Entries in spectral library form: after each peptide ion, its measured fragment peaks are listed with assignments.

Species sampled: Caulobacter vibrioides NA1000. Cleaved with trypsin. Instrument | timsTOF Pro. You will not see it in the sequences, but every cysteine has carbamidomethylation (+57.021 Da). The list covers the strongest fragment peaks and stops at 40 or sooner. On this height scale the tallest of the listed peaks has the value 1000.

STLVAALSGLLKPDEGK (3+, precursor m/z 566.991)
(649.865, 1000) [y13^2]
(673.349, 457) [y6]
(699.407, 438) [y14^2]
(284.161, 435) [b3-18]
(545.253, 372) [y5]
(1510.878, 335) [y15]
(1043.570, 277) [y10]
(966.551, 270)
(786.436, 215) [y7]
(614.848, 196)
(478.773, 184) [y9^2]
(673.368, 184)
(699.896, 180)
(512.242, 164)
(650.387, 156)
(662.136, 139)
(628.372, 125)
(579.840, 124)
(726.414, 122)
(607.290, 119)
(371.224, 118)
(397.659, 118)
(288.146, 115)
(641.370, 114)
(546.308, 112)
(442.769, 111)
(449.878, 109)
(442.260, 108)
(560.995, 105) [prec-18^3]
(534.968, 103)
(608.251, 100)
(244.138, 99)
(1025.575, 97)
(850.366, 96)
(492.268, 94)
(540.234, 94)
(544.256, 94)
(561.663, 94)
(569.231, 94)
(417.103, 93)
Chance of being right: 0.99

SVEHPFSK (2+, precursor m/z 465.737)
(478.266, 1000) [y4]
(744.363, 619) [y6]
(726.357, 563) [y6-18]
(597.316, 352) [y5-18]
(697.334, 232) [b6]
(597.312, 171)
(598.253, 168)
(758.297, 157)
(454.210, 149)
(862.450, 138)
(688.319, 137)
(267.107, 131) [internal EH]
(757.296, 129)
(602.298, 128)
(615.322, 126) [y5]
(425.211, 124) [a4]
(503.234, 122)
(372.682, 121) [y6^2]
(622.319, 109)
(550.260, 105) [b5]
(642.318, 103)
(460.252, 96) [y4-18]
(589.347, 92)
(478.289, 91)
(300.118, 87)
(414.153, 86)
(714.349, 82)
(391.199, 80)
(531.305, 78)
(453.208, 78) [b4]
(434.198, 76)
(563.164, 72)
(476.213, 71)
(382.218, 70)
(428.114, 67)
(402.378, 67)
(249.095, 64) [internal EH-18]
(381.187, 64)
(784.355, 64) [b7]
(415.175, 64)
Chance of being right: 0.99

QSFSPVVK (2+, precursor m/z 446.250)
(442.301, 1000) [y4]
(628.308, 877) [b6-18]
(529.334, 577) [y5]
(432.187, 460) [b4-18]
(873.481, 392)
(676.400, 391) [y6]
(529.327, 303)
(763.455, 261)
(727.377, 240) [b7-18]
(444.312, 197)
(434.176, 188)
(511.317, 174) [y5-18]
(512.213, 155)
(763.428, 147) [y7]
(228.169, 143) [y2-18]
(529.230, 131) [b5-18]
(512.237, 109)
(363.164, 108) [b3]
(222.160, 104)
(601.306, 96)
(404.156, 94)
(251.129, 87)
(499.231, 82)
(415.158, 80)
(600.309, 79)
(648.352, 79)
(700.400, 78)
(366.228, 77)
(405.175, 77)
(315.838, 74)
(548.251, 74)
(387.794, 72)
(512.288, 71)
(246.192, 70)
(355.236, 70)
(246.183, 67) [y2]
(511.235, 67)
(408.222, 65)
(233.888, 64)
(640.377, 62)
Chance of being right: 0.99

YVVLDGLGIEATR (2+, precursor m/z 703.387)
(646.349, 1000) [y6]
(1143.635, 873) [y11]
(931.482, 860) [y9]
(1044.567, 810) [y10]
(816.455, 800) [y8]
(1405.767, 533) [prec]
(362.208, 505) [b3]
(263.140, 397) [b2]
(235.146, 277) [a2]
(476.243, 239) [y4]
(759.423, 233) [y7]
(589.331, 147) [y5]
(590.318, 143) [b5]
(475.291, 143) [b4]
(447.297, 104) [a4]
(732.431, 70)
(385.208, 63) [internal VLDG]
(694.875, 60) [prec-17^2]
(629.323, 59) [b6-18]
(522.790, 55) [y10^2]
(798.431, 55)
(661.357, 54)
(930.523, 51) [b9]
(347.205, 50) [y3]
(498.292, 50)
(317.187, 46)
(694.379, 46) [prec-18^2]
(1243.718, 45) [y12 isotope]
(563.814, 45) [y11-17^2]
(563.320, 44) [y11-18^2]
(548.268, 43)
(328.187, 40) [internal VLD]
(913.459, 36) [y9-18]
(1242.705, 35) [y12]
(312.230, 34) [internal VVL]
(471.301, 31)
(470.297, 29)
(1242.718, 29)
(742.408, 28) [b7-18]
(669.402, 28)
Chance of being right: 0.99